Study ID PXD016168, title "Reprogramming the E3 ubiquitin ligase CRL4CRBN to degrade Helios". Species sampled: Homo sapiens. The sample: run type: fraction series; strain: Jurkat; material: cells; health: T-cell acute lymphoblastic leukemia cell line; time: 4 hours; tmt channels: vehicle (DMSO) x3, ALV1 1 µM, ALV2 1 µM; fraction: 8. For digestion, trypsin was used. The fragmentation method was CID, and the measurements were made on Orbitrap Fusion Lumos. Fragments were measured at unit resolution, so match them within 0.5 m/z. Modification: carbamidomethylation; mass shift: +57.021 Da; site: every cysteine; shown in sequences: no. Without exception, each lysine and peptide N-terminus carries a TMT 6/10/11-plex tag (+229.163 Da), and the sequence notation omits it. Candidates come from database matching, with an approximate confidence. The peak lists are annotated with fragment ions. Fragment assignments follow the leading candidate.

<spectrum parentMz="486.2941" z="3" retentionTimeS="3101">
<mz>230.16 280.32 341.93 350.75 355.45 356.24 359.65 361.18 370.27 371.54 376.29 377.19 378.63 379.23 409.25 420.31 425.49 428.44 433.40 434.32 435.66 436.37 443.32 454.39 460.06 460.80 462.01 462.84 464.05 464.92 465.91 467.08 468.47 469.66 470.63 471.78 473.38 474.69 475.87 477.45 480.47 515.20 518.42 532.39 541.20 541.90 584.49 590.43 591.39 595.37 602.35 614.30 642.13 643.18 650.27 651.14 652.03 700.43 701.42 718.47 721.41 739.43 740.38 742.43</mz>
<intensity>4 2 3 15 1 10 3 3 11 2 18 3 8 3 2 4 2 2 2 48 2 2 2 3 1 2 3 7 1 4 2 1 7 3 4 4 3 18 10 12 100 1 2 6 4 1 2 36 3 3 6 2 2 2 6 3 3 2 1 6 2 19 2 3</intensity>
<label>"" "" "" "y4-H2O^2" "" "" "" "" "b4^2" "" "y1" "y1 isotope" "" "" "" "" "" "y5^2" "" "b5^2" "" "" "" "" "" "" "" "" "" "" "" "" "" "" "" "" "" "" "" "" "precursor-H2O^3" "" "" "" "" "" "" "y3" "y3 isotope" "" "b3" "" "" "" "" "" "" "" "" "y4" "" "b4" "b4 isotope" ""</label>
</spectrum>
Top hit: VWSHQTLK, 95%
Mods: only the fixed ones | Molecular formula: C62[13C]8H111N15[15N]2O16 | Mass error: +0.1 ppm | Matched intensity: 59% | Cleavages seen: 4 of 7 | From protein: E3 ubiquitin-protein ligase Itchy homolog (ITCH, Q96J02) | Protein positions: 83-90 | Neutral mass: 1455.860 Da